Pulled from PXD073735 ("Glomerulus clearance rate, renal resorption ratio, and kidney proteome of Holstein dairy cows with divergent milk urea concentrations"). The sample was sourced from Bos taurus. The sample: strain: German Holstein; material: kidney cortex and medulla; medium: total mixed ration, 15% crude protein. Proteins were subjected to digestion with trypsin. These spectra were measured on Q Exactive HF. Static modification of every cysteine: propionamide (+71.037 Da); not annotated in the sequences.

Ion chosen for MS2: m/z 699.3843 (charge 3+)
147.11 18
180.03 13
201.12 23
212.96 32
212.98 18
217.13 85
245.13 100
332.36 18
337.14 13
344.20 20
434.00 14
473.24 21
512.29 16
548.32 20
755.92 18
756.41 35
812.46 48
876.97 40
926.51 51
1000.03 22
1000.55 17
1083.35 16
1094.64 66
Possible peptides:
1. PFVELDTSLPAGRVPAGLEK (prob. 90%)
Modifications: none | Formula: C95H154N24O29
Identified fragments:
245.13,b(2)
217.13,a(2)
1094.64,y(11)
926.51,y(18)^2+
812.46,y(16)^2+
876.97,y(17)^2+
201.12,SL internal
1000.03,y(19)^2+
473.24,b(4)
344.20,b(3)
755.92,y(15)^2+
147.11,y(1)